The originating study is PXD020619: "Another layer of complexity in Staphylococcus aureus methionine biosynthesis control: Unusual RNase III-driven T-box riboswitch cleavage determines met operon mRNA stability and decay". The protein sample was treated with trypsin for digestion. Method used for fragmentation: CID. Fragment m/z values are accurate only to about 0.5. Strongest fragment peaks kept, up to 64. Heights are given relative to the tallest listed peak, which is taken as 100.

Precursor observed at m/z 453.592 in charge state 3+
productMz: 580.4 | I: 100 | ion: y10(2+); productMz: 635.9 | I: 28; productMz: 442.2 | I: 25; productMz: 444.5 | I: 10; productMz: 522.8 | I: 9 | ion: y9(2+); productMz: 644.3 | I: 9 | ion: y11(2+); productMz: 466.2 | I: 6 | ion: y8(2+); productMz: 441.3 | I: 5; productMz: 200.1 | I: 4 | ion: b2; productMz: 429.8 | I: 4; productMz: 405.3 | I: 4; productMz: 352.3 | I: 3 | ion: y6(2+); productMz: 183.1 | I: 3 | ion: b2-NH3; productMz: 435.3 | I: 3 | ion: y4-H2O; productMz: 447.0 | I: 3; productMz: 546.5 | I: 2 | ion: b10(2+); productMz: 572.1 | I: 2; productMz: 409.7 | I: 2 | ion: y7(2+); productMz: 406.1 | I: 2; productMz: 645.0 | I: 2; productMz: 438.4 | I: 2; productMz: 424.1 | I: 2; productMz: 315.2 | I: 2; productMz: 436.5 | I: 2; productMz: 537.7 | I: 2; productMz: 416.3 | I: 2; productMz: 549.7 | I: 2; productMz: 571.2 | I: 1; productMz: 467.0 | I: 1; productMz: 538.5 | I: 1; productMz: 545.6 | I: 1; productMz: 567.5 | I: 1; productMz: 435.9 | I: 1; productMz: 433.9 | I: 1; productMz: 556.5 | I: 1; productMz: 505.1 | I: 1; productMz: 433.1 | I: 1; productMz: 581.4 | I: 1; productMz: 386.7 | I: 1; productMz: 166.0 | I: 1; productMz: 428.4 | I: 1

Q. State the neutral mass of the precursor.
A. In daltons, 1357.754, from (m/z − 1.00728) × 3.

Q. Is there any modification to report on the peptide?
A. Yes, this peptide carries a heavy SILAC label on K7 and a heavy SILAC label on K12.

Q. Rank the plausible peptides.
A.
* AQDIIDK[Label:13C(6)15N(2)]NNALK[Label:13C(6)15N(2)]	confident

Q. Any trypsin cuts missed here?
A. None were missed.

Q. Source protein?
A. Peptide chain release factor 2 (prfB, Q99VM1), residues 52 to 63.

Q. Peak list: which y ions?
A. y6, y7, y8, y9, y10 and y11.